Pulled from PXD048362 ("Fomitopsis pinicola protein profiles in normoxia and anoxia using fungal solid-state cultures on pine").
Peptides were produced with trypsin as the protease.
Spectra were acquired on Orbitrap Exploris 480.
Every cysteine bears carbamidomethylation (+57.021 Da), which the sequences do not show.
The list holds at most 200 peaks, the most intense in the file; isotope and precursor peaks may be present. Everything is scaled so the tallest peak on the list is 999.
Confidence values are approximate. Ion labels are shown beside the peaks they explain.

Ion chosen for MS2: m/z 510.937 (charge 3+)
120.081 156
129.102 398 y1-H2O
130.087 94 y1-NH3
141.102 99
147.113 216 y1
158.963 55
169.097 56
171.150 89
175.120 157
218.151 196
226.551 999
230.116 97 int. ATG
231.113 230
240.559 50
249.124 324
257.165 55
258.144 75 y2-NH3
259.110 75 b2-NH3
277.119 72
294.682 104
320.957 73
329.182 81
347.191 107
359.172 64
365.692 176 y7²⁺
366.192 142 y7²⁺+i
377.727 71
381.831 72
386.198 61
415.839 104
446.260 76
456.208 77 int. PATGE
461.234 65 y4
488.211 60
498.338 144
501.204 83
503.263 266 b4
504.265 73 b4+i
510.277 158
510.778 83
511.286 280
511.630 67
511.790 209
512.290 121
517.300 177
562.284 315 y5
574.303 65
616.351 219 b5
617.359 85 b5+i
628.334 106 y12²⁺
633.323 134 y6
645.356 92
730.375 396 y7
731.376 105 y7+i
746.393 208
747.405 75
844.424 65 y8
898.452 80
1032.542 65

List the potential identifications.
M[Oxidation]KLNIANPATGEQK, probability 0.99